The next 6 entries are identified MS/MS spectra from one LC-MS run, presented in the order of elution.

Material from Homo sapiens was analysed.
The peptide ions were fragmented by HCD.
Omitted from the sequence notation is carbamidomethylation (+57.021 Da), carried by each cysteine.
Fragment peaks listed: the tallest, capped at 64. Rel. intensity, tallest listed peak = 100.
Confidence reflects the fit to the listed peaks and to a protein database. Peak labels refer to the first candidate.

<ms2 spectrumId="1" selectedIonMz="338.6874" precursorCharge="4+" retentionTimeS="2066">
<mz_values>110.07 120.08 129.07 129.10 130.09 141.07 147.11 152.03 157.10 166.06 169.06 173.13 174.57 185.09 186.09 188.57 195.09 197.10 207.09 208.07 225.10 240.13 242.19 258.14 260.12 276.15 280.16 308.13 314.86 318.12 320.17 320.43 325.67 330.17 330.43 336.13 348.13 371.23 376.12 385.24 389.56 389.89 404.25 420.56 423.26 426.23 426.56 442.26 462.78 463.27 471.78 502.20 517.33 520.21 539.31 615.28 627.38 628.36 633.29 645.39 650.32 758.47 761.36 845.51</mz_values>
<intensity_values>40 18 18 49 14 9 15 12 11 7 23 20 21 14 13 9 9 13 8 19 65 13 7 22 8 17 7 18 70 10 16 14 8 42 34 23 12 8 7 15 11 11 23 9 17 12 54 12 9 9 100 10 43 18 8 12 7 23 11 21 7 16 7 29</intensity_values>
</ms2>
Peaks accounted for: {"110.07": "imm(H)", "157.10": "int(PS-CO)", "169.06": "b2-NH3", "185.09": "int(PS)", "186.09": "b2", "197.10": "int(SH-CO)", "207.09": "int(SH-H2O)", "225.10": "int(SH)", "242.19": "int(LK)", "258.14": "y2-H2O", "276.15": "y2", "314.86": "y8 3+", "371.23": "y6-NH3 2+", "389.56": "y10 3+", "404.25": "y3", "423.26": "y7 2+", "426.23": "int(PSLQ)", "462.78": "y8-H2O 2+", "463.27": "y8-NH3 2+", "471.78": "y8 2+", "517.33": "y4", "627.38": "y5-H2O", "628.36": "y5-NH3", "645.39": "y5", "758.47": "y6", "845.51": "y7"}
Call: GQSHPSLQLKKE (secure, 99%)

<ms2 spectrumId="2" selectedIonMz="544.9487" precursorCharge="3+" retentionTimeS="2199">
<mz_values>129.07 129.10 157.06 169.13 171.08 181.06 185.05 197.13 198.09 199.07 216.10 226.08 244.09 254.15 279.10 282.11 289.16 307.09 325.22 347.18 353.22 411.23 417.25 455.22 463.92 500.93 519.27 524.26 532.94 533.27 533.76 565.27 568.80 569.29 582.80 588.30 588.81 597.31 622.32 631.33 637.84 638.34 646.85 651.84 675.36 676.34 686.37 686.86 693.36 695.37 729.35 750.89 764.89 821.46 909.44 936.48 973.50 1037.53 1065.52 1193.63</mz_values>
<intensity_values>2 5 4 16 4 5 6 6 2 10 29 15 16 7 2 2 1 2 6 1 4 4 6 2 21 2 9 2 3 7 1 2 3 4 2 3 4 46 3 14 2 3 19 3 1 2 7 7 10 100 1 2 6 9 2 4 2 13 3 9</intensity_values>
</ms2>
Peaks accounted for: {"129.10": "y1-H2O", "169.13": "int(PV-CO)", "197.13": "int(PV)", "216.10": "a2", "226.08": "b2-H2O", "244.09": "b2", "254.15": "int(PVG)", "347.18": "y5 2+", "353.22": "int(PVGV)", "411.23": "y6 2+", "417.25": "y3", "463.92": "y12 3+", "519.27": "y8 2+", "568.80": "y9 2+", "569.29": "int(PVGVTD)", "588.30": "y10-H2O 2+", "588.81": "y10-H2O 2+ isotope", "597.31": "y10 2+", "637.84": "y11-H2O 2+", "638.34": "y11-NH3 2+", "646.85": "y11 2+", "675.36": "y5-H2O", "676.34": "y5-NH3", "686.37": "y12-H2O 2+", "686.86": "y12-NH3 2+", "693.36": "y5", "695.37": "y12 2+", "750.89": "y13-H2O 2+", "821.46": "y6", "936.48": "y7", "1037.53": "y8", "1193.63": "y10"}
Call: NEPVGVTDKFENRK (secure, 99%)

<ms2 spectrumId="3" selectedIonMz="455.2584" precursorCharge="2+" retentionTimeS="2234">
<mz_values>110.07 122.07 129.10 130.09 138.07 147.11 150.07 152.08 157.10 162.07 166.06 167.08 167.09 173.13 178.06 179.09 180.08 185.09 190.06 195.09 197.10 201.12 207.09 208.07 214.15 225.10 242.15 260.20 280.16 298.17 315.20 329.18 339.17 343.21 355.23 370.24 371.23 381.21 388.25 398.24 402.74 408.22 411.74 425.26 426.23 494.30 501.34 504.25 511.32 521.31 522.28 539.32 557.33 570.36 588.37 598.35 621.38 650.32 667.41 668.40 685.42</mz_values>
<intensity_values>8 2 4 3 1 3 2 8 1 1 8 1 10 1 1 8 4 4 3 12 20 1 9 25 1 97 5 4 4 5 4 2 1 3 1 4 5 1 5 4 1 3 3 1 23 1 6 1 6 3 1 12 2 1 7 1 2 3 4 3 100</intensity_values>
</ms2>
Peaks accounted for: {"110.07": "imm(H)", "129.10": "y1-H2O", "130.09": "y1-NH3", "147.11": "y1", "157.10": "int(PS-CO)", "167.08": "int(PS-H2O)", "173.13": "int(SL-CO)", "185.09": "int(PS)", "197.10": "a2", "201.12": "int(SL)", "207.09": "b2-H2O", "214.15": "int(LQ-CO)", "225.10": "b2", "242.15": "int(LQ)", "260.20": "y2", "280.16": "int(PSL-H2O)", "298.17": "int(PSL)", "329.18": "int(SLQ)", "343.21": "y6 2+", "355.23": "int(LQL)", "370.24": "y3-H2O", "371.23": "y3-NH3", "388.25": "y3", "402.74": "y7-H2O 2+", "411.74": "y7 2+", "426.23": "int(PSLQ)", "501.34": "y4", "504.25": "b5-H2O", "539.32": "int(PSLQL)", "570.36": "y5-H2O", "588.37": "y5", "650.32": "b6", "667.41": "y6-H2O", "685.42": "y6"}
Call: SHPSLQLK (secure, 99%)

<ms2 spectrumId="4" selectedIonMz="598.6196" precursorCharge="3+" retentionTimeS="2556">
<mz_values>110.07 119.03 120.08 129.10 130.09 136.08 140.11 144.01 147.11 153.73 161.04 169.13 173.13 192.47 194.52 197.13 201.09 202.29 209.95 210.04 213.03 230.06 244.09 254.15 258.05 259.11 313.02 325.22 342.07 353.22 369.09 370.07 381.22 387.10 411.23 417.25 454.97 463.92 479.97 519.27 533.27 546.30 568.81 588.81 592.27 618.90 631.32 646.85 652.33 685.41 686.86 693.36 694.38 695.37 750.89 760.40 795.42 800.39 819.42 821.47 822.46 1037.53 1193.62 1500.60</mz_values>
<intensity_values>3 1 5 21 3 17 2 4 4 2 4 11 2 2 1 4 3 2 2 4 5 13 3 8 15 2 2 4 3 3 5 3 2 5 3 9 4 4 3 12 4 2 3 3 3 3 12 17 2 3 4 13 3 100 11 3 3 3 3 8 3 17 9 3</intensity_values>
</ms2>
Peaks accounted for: {"120.08": "imm(F)", "129.10": "y1-H2O", "130.09": "y1-NH3", "147.11": "y1", "169.13": "int(PV-CO)", "197.13": "int(PV)", "244.09": "int(EN)", "254.15": "int(PVG)", "258.05": "b2-H2O", "353.22": "int(PVGV)", "387.10": "b3-H2O", "411.23": "y6 2+", "417.25": "y3", "463.92": "y12 3+", "519.27": "y8 2+", "568.81": "y9 2+", "588.81": "y10-NH3 2+", "646.85": "y11 2+", "686.86": "y12-NH3 2+", "693.36": "y5", "695.37": "y12 2+", "750.89": "y13-H2O 2+", "1037.53": "y8", "1193.62": "y10"}
Call: CN[Deamidated]EPVGVTDKFENRK (probable, 90%); or CNEPVGVTDKFENRK as its M+1 isotope (outside chance, 10%)
The extra dalton could be deamidation or an isotope peak.

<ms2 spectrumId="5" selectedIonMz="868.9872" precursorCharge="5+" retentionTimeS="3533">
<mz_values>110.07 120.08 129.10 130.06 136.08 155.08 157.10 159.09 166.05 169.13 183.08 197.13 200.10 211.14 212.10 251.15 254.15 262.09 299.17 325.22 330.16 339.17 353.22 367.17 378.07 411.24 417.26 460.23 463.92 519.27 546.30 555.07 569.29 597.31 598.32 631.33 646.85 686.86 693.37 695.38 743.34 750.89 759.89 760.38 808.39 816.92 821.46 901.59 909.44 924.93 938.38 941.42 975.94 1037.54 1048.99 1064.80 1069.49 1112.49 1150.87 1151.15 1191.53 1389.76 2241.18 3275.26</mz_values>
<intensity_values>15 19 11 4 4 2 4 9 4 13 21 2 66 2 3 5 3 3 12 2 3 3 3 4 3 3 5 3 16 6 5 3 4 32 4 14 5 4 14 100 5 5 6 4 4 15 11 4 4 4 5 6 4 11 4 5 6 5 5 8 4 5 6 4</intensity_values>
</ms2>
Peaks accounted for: {"110.07": "imm(H)", "120.08": "imm(F)", "129.10": "y1-H2O", "155.08": "int(PG)", "157.10": "int(VG)", "159.09": "imm(W)", "169.13": "int(PV-CO)", "197.13": "int(PV)", "200.10": "b2", "254.15": "int(PVG)", "262.09": "int(CT)", "330.16": "int(LES)", "353.22": "int(PVGV)", "367.17": "int(SAAH)", "411.24": "y6 2+", "417.26": "y3", "460.23": "y7-NH3 2+", "463.92": "y12 3+", "519.27": "y8 2+", "546.30": "y4", "569.29": "int(PVGVTD)", "597.31": "y10 2+", "646.85": "y11 2+", "686.86": "y12-NH3 2+", "693.37": "y5", "695.38": "y12 2+", "750.89": "y13-H2O 2+", "759.89": "y13 2+", "816.92": "y14 2+", "821.46": "y6", "1037.54": "y8"}
Call: [Carbamyl]-VGSWNMLESAAHPGWFICTSCNCNEPVGVTDKFENRK (probable, 90%)

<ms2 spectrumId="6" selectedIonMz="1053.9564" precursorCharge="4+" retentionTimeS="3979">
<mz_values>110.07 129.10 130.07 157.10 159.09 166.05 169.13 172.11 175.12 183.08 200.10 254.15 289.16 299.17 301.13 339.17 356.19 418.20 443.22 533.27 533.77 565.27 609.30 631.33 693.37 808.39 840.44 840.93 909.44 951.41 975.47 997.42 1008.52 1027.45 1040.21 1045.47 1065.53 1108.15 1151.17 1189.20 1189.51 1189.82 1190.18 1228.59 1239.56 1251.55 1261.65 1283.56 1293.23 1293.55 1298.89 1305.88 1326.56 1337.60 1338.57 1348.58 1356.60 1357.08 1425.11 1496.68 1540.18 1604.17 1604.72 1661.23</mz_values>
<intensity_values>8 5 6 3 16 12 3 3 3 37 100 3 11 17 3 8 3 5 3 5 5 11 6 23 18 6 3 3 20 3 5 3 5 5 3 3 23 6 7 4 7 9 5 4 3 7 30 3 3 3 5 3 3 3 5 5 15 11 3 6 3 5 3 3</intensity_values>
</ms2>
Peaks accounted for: {"110.07": "imm(H)", "129.10": "int(VG-CO)", "157.10": "int(VG)", "159.09": "imm(W)", "172.11": "a2", "175.12": "y1", "200.10": "b2", "254.15": "int(PVG)", "289.16": "y2", "301.13": "int(WN)", "418.20": "y3", "533.27": "y9 2+", "533.77": "y9 2+ isotope", "565.27": "y4", "631.33": "y11 2+", "693.37": "y5", "808.39": "y6", "909.44": "y7", "1008.52": "y8", "1065.53": "y9", "1189.51": "b11", "1261.65": "y11", "1338.57": "y34 3+"}
Call: [Carbamyl]-VGSWNMLESAAHPGWFICTSCNCNEPVGVTDKFENR (probable, 90%)